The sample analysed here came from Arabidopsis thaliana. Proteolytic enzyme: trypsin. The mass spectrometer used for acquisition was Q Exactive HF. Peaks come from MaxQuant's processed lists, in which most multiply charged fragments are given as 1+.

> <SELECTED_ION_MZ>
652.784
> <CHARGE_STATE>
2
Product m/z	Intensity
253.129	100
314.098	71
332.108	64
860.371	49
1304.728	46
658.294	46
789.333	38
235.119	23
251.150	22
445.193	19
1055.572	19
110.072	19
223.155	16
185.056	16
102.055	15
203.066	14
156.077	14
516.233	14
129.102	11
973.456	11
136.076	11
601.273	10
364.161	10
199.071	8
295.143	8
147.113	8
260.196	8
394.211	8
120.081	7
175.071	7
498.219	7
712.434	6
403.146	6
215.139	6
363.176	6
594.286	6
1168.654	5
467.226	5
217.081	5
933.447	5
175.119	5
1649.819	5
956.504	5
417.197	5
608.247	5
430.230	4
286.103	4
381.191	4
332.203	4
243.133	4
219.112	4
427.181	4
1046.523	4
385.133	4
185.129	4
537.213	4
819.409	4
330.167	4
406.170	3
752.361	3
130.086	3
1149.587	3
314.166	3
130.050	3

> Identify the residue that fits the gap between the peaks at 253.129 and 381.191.
The gap comes to 128.062. The residue that fits is glutamine (Q), residue mass 128.059.

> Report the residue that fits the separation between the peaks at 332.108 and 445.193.
Measured gap 113.085 versus residue mass 113.084: a match to leucine or isoleucine (L/I).

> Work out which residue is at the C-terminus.
Histidine, symbol H.

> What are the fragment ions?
[(156.077, "y1 +H"), (253.129, "y2 +P"), (381.191, "y3 +Q"), (601.273, "y5 +GY"), (658.294, "y6 +G"), (789.333, "y7 +M"), (860.371, "y8 +A"), (973.456, "y9 +I"), (203.066, "b2 +DS"), (332.108, "b3 +E"), (445.193, "b4 +I"), (516.233, "b5 +A"), (235.119, "y2-H2O"), (363.176, "y3-H2O"), (364.161, "y3-NH3"), (185.056, "b2-H2O"), (314.098, "b3-H2O"), (427.181, "b4-H2O"), (498.219, "b5-H2O"), (175.071, "a2"), (417.197, "a4"), (185.129, "internal-IA"), (199.071, "internal-SE-H2O"), (215.139, "internal-EI-CO"), (217.081, "internal-SE"), (243.133, "internal-EI"), (330.167, "internal-SEI"), (406.170, "internal-GGYQ"), (102.055, "E immonium"), (110.072, "H immonium"), (136.076, "Y immonium")]

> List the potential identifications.
DSEIAMGGYQPH
Assignment confidence: confident
Alternative assignments: none

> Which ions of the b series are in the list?
b2, b3, b4 and b5.